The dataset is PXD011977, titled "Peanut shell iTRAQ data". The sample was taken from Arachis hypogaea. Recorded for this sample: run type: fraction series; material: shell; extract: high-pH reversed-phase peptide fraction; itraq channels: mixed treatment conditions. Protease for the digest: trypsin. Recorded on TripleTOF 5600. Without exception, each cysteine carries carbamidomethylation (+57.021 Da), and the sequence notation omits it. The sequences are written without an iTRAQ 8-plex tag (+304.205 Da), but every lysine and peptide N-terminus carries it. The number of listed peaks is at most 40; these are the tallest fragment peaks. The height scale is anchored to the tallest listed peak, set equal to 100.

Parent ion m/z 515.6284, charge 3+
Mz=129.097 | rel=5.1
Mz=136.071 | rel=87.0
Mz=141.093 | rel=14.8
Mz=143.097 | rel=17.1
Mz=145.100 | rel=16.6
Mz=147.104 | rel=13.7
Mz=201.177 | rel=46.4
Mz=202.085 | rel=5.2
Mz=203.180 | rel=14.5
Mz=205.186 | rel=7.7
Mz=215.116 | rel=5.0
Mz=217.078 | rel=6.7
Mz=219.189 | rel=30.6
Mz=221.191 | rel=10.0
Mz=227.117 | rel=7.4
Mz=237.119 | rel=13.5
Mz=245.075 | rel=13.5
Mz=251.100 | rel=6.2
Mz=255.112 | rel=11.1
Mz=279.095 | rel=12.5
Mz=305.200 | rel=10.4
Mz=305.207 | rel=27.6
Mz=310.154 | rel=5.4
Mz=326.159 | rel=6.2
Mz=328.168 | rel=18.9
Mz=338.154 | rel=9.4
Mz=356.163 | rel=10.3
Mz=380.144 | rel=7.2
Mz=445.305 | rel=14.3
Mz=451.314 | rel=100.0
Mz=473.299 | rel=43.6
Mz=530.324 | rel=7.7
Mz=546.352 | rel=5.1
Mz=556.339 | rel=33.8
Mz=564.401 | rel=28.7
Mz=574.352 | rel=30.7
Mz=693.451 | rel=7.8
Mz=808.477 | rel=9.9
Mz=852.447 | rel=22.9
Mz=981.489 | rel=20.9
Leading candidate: PATYDEIK (prob. 0.99)
Modifications: only the fixed ones
Chemical formula: C56[13C]14H113N15[15N]2O21
Mass error: -4.8 ppm
Explained intensity: 42%
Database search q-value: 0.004
Peak identities:
y1: 451.314
b2: 473.299
b3-18: 556.339
b3: 574.352
y2: 564.401
b5: 852.447
b6: 981.489
a2: 445.305
y4: 808.477
y3: 693.451
int(TYD): 380.144
a3: 546.352